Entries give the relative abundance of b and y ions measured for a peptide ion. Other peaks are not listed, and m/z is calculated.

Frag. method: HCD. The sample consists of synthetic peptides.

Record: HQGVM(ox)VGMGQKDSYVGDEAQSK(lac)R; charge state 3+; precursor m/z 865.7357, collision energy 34
175.119	966	y1
266.125	515	b2
661.363	494	y5
962.454	999	y8
1061.522	523	y9

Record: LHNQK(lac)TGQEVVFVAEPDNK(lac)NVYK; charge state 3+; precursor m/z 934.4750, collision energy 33
147.113	130	y1
251.150	64	b2
310.176	159	y2
347.188	11	b5++
365.193	32	b3
397.711	18	b6++
409.245	33	y3
419.227	22	y6++
426.222	15	b7++
490.251	128	b8++
493.252	73	b4
523.287	126	y4
525.267	236	y8++
554.773	664	b9++
604.307	328	b10++
625.307	23	y10++
653.841	147	b11++
693.368	239	b5
723.404	61	y5
727.375	66	b12++
794.416	150	b6
837.446	156	y6
851.437	54	b7
952.473	82	y7
979.496	158	b8
1049.526	999	y8
1108.538	427	b9
1178.569	194	y9
1207.607	356	b10
1249.606	382	y10
1306.675	290	b11
1348.674	115	y11
1453.743	81	b12
1495.743	119	y12
1552.812	33	b13
1594.811	37	y13
1623.849	20	b14

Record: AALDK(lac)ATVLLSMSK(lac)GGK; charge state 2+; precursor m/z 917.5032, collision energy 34
143.081	169	b2
147.113	112	y1
204.134	75	y2
256.166	122	b3
261.156	274	y3
371.193	241	b4
461.272	284	y4
548.304	441	y5
571.309	276	b5
642.346	94	b6
679.344	261	y6
743.393	94	b7
766.376	849	y7
842.462	38	b8
879.460	635	y8
955.546	52	b9
992.544	999	y9
1091.613	366	y10
1192.661	812	y11
1263.698	586	y12
1463.814	100	y13
1578.841	107	y14

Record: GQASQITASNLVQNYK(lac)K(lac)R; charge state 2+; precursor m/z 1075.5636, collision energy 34
175.119	785	y1
186.087	362	b2
257.124	204	b3
375.235	153	y2
472.215	90	b5
575.351	122	y3
585.299	81	b6
686.347	65	b7
738.414	131	y4
852.457	349	y5
980.516	624	y6
1079.584	493	y7
1192.668	231	y8
1306.711	442	y9
1393.743	806	y10
1464.781	775	y11
1565.828	999	y12
1678.912	363	y13